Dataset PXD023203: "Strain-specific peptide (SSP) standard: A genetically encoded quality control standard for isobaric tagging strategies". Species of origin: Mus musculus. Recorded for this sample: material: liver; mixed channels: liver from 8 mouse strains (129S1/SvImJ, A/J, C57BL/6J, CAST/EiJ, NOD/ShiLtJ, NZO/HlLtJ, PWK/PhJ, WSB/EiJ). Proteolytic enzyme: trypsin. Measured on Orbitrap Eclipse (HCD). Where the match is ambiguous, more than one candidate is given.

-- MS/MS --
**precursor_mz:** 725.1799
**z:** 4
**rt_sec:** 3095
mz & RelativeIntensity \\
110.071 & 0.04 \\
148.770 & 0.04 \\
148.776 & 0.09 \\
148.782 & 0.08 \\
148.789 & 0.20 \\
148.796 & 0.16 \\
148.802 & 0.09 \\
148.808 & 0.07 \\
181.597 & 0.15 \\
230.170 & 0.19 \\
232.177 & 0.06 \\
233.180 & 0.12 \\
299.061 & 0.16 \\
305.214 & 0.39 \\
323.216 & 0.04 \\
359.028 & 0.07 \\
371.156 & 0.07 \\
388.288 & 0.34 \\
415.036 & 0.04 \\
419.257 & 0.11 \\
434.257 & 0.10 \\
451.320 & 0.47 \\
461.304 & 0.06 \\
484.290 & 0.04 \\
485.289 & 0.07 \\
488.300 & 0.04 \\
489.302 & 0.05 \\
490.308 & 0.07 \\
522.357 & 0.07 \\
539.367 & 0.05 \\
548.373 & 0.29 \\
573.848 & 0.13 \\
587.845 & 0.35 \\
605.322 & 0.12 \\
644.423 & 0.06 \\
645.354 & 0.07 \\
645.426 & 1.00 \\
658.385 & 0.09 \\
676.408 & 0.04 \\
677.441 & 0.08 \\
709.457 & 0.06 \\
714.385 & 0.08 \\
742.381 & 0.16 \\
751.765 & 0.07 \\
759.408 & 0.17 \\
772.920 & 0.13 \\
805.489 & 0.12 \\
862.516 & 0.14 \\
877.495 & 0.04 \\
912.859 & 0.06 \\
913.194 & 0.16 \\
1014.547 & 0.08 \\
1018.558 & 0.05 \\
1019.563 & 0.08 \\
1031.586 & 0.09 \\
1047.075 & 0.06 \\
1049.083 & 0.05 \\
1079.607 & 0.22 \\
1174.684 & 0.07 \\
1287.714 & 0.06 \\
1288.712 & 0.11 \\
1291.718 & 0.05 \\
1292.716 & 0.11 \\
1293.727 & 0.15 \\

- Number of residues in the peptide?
  Residues: 15.

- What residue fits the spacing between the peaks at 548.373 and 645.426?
  Gap: 97.053 | Match: proline (P) | Residue mass: 97.053

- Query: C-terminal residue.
  Lysine (K)

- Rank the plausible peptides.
  (tmtpro)-EGNHK(tmtpro)PGTDYLK(tmtpro)PPK(tmtpro)
P(correct): 99%
Could also be: none close

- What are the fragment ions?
  451.320 y1 +K(tmtpro); 548.373 y2 +P; 645.426 y3 +P; 323.216 y3++; 539.367 y4++ +K(tmtpro); 677.441 y6++ +YL; 490.308 y7+++ +D; 862.516 y10++ +PGT; 434.257 b1 +(tmtpro)-E; 605.322 b3 +GN; 742.381 b4 +H; 1174.684 b5 +K(tmtpro); 587.845 b5++; 772.920 b9++; 751.765 b12+++ +YLK(tmtpro); 714.385 a4; 371.156 int. PGTD; 709.457 int. YLK(tmtpro); 110.071 immonium H; 305.214 whole tag

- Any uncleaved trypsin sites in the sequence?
  There are none.

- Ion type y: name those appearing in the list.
  y1, y2, y3, y4, y6, y7 and y10.